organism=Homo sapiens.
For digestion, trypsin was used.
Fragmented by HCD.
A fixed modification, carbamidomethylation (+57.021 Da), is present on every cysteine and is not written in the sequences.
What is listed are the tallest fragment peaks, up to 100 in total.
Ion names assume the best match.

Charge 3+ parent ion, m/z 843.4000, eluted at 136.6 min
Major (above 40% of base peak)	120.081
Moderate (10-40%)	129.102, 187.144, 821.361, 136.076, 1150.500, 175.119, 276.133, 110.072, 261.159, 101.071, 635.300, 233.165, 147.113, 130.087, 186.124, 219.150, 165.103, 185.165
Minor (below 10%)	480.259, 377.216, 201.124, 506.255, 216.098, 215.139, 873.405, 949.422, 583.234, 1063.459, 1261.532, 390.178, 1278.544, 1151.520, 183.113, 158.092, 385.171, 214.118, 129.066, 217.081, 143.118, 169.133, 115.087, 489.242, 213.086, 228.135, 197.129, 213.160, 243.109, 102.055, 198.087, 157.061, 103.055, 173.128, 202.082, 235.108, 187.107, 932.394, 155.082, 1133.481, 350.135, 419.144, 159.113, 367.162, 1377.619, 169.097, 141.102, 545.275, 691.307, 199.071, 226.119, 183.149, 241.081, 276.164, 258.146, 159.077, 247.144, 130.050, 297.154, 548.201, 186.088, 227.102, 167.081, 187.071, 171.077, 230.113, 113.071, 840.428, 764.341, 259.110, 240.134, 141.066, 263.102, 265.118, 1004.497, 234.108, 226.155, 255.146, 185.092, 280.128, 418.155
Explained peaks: 175.12 -> y1, 276.16 -> y2, 377.22 -> y3, 506.26 -> y4, 635.30 -> y5, 764.34 -> y6, 821.36 -> y7, 949.42 -> y8, 1063.46 -> y9, 1150.50 -> y10, 1278.54 -> y11, 1377.62 -> y12, 276.13 -> b2, 390.18 -> b3, 489.24 -> b4, 691.31 -> b6, 1004.50 -> b9, 158.09 -> y1-NH3, 932.39 -> y8-NH3, 1133.48 -> y10-NH3, 1261.53 -> y11-NH3, 259.11 -> b2-NH3, 873.41 -> b8-H2O, 101.07 -> imm. Q, 102.06 -> imm. E, 120.08 -> imm. F
Proposed sequence: FQNVN(deam)SVTIFVQSNQGEEETTR
Confidence in the match: 0.99
PTMs: deamidation on N5
Chemical formula: C107H166N30O41
Theoretical neutral mass: 2527.1827 Da
Error: -1.8 ppm
Bond coverage: 17 of 21
From protein: Thioredoxin-like protein 1 (TXNL1, O43396)
Protein's organism: Homo sapiens
Precursor neutral mass: 2527.178 Da
Residues whose order the peaks leave open: F1-Q2, N5-S6, V7-I9